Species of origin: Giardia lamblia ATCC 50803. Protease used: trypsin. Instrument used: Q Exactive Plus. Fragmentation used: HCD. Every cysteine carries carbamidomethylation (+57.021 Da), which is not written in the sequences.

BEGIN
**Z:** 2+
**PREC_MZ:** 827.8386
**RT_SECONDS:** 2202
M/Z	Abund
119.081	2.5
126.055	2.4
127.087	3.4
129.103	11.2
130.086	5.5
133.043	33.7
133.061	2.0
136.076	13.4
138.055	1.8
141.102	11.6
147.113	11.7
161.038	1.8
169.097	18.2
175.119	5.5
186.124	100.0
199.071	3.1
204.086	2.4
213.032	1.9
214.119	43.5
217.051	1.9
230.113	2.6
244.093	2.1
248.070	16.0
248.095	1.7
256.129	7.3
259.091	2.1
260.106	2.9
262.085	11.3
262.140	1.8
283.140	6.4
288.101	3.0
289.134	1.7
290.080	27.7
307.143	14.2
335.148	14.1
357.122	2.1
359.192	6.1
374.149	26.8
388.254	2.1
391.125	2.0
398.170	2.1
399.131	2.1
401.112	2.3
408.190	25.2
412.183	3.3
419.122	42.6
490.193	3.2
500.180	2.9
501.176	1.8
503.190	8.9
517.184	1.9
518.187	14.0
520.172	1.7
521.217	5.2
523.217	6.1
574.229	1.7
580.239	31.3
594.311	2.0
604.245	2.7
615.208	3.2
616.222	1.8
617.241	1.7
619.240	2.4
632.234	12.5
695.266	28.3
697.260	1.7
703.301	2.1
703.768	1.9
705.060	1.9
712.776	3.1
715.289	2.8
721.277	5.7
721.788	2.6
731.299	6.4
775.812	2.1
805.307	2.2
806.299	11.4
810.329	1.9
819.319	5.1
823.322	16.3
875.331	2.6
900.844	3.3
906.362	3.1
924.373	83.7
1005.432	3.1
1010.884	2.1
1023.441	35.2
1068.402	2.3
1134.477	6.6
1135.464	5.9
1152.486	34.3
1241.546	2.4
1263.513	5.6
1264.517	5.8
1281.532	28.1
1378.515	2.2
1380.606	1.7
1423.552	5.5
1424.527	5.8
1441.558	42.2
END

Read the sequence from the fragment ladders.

Precursor m/z = 827.8386, charge = 2+, neutral mass = 1653.663 Da.

y ions: C-terminus first, starting mass water plus a proton (19.018):
y1 147.113: +128.095 = K
y2 307.143: +160.030 = C(+57.02)
y3 408.190: +101.047 = T
y4 523.217: +115.027 = D
y5 580.239: +57.022 = G
y6 695.266: +115.027 = D
y7 823.322: +128.056 = Q
y8 924.373: +101.051 = T
y9 1023.441: +99.068 = V
y10 1152.486: +129.045 = E
y11 1281.532: +129.046 = E
y12 1441.558: +160.026 = C(+57.02)
Final y -> MH+: 213.11 = a gap consistent with G + R, or N + V

From the N-terminus, the b series, with one proton (1.007) as its origin:
b2 214.119: +213.112 = a gap consistent with G + R, or N + V
b3 374.149: +160.030 = C(+57.02)
b4 503.190: +129.041 = E
b5 632.234: +129.044 = E
b6 731.299: +99.065 = V

That gives [213.112]CEEVTQDGDTCK; these steps do not settle the rest.

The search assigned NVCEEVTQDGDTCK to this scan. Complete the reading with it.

213.112: NV, 213.111 by calculation
Total: 1653.661 Da calculated, 1653.663 Da from the precursor.

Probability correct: 0.99
Peak identities:
| m/z | ion |
|---|---|
| 129.103 | y1-H2O |
| 130.086 | y1-NH3 |
| 133.043 | imm C(cam) |
| 147.113 | y1 |
| 186.124 | a2 |
| 214.119 | b2 |
| 230.113 | int. TQ |
| 244.093 | int. QD |
| 259.091 | int. EE |
| 260.106 | int. VC |
| 262.085 | int. TC |
| 289.134 | y2-H2O |
| 290.080 | int. CE |
| 307.143 | y2 |
| 357.122 | b3-NH3 |
| 374.149 | b3 |
| 401.112 | int. CEE-H2O |
| 408.190 | y3 |
| 419.122 | int. CEE |
| 503.190 | b4 |
| 518.187 | int. VCEE |
| 523.217 | y4 |
| 580.239 | y5 |
| 615.208 | b5-NH3 |
| 632.234 | b5 |
| 695.266 | y6 |
| 721.277 | y12²⁺ |
| 731.299 | b6 |
| 805.307 | y7-H2O |
| 806.299 | y7-NH3 |
| 819.319 | parent-NH3²⁺ |
| 823.322 | y7 |
| 906.362 | y8-H2O |
| 924.373 | y8 |
| 1005.432 | y9-H2O |
| 1023.441 | y9 |
| 1134.477 | y10-H2O |
| 1135.464 | y10-NH3 |
| 1152.486 | y10 |
| 1263.513 | y11-H2O |
| 1264.517 | y11-H2O isotope |
| 1281.532 | y11 |
| 1423.552 | y12-H2O |
| 1424.527 | y12-NH3 |
| 1441.558 | y12 |